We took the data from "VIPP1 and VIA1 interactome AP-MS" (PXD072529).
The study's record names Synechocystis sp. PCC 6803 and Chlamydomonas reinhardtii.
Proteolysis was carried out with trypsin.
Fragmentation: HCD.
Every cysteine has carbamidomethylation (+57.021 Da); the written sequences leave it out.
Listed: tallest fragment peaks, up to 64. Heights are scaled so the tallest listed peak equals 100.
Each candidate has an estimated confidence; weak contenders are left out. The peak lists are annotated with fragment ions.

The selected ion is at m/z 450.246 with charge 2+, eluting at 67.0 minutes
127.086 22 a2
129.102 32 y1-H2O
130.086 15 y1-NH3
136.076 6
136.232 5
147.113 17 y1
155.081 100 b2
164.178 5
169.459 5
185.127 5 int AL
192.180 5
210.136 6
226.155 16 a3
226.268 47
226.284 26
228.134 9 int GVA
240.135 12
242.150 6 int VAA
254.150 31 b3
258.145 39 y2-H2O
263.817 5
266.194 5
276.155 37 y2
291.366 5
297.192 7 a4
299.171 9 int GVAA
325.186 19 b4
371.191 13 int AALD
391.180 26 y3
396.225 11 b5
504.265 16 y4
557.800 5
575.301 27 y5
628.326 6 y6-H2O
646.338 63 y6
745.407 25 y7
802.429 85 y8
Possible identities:
1) PGVAALDEK (99%)
Modified residues: none | Formula: C39H66N10O14 | Share of listed intensity explained: 82% | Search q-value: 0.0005 | Termini: one end was not made by the enzyme | Order not fixed by the main ion series: none